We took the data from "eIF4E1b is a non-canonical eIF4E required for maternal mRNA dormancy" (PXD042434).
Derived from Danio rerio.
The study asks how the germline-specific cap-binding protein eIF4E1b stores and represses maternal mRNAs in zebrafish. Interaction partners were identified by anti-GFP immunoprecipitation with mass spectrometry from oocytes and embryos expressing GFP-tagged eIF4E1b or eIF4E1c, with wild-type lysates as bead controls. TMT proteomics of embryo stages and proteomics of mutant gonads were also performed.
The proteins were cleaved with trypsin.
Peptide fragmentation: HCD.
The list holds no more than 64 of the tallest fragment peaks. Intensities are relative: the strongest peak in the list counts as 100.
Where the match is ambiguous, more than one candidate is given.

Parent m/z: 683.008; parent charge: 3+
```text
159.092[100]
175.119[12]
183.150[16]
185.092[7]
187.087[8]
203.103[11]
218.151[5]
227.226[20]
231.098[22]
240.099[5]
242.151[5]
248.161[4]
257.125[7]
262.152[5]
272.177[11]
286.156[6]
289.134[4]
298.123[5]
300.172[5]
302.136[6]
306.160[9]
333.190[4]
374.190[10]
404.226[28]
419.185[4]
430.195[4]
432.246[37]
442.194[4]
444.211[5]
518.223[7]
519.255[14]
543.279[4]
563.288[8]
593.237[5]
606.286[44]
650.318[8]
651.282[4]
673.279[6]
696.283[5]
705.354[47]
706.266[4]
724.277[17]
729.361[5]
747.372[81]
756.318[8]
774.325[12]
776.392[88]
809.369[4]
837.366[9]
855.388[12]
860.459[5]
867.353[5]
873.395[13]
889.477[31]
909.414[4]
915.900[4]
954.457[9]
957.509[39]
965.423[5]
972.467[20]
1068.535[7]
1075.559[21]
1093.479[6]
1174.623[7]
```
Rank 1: TEAQGADTVVWLAVSDAASR (0.99)
Formula: C87H139N25O32 | Calculated monoisotopic mass: 2046.0018 Da | Cleavages seen: 16 of 19 | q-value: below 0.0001 | From protein: Dehydrogenase/reductase SDR family member 12 (dhrs12, Q0D284) | Residues: 254-273 | Residues whose order the peaks leave open: T1-E2, G5-D7
Peak identities: 159.09 = immonium W, 175.12 = y1, 203.10 = a2, 231.10 = b2, 257.13 = internal AQG, 262.15 = y2, 272.18 = internal WL-CO, 286.16 = internal VW, 300.17 = internal WL, 302.14 = b3, 333.19 = y3, 404.23 = y4, 430.20 = b4, 519.26 = y5, 606.29 = y6, 673.28 = b7, 705.35 = y7, 756.32 = b8-H2O, 774.33 = b8, 776.39 = y8, 855.39 = b9-H2O, 873.40 = b9, 889.48 = y9, 954.46 = b10-H2O, 972.47 = b10, 1075.56 = y10, 1174.62 = y11
Looks chimeric with: WFGSDMLQQPLPSMPSTK, charge 3, m/z 684.00; its peaks: 248.16 = y2, 432.25 = y4, 563.29 = y5, 593.24 = b5, 650.32 = y6, 724.28 = b6, 747.37 = y7, 837.37 = b7, 860.46 = y8, 957.51 = y9, 965.42 = b8, 1093.48 = b9